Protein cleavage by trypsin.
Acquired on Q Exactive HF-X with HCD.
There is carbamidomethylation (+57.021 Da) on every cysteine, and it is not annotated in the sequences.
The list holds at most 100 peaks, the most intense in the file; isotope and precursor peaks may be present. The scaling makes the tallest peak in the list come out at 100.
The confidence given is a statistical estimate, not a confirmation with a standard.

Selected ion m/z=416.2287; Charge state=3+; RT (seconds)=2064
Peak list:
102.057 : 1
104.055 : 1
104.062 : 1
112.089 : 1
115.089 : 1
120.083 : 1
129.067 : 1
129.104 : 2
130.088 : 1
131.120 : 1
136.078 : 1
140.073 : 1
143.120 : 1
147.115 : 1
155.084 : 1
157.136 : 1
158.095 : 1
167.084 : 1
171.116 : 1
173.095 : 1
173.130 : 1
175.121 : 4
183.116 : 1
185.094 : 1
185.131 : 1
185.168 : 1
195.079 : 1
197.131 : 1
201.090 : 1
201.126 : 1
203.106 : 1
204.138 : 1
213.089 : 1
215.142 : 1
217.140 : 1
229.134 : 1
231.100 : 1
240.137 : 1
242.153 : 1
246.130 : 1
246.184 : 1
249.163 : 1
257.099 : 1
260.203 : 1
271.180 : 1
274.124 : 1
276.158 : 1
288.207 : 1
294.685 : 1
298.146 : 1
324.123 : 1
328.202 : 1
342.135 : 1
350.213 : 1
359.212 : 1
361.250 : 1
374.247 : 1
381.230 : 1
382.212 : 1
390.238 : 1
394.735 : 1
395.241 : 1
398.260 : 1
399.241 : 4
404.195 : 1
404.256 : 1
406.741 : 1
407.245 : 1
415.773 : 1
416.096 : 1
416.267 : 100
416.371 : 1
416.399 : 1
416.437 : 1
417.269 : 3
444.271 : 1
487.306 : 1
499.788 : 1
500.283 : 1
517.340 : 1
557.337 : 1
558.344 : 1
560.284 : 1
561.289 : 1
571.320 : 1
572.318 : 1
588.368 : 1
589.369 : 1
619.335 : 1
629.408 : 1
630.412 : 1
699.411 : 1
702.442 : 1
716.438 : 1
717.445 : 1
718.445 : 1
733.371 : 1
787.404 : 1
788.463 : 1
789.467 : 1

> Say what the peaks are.
y1 +K at 147.115; y2 +E at 276.158; y3 +K at 404.256; y4 +L at 517.340; y5 +A at 588.368; y5^2 at 294.685; y6^2 +E at 359.212; y7 +A at 788.463; y7^2 at 394.735; y8^2 +V at 444.271; b2 +ET at 231.100; y1-H2O at 129.104; y1-NH3 at 130.088; y6-H2O at 699.411; y6-H2O^2 at 350.213; y9-H2O^2 at 499.788; y9-NH3^2 at 500.283; b2-H2O at 213.089; b3-H2O at 342.135; a1 at 102.057; a2 at 203.106; y7^2 M+1 at 395.241; y5 M+1 at 589.369; y7 M+1 at 789.467

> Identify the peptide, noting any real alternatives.
ETEVAEALKEK
Posterior probability: 0.99

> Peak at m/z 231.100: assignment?
The signal at m/z 231.100 is annotated b2: the first 2 residues (ET), charge 1+.

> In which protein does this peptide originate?
Flotillin (CKN69_01455, A0A2R7ZYP2, Carnobacterium divergens), residues 238 to 248; it is shared, with other genes numbering 2.

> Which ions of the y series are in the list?
y1, y2, y3, y4, y5, y6, y7 and y8.

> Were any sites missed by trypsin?
Uncut after K9; total 1.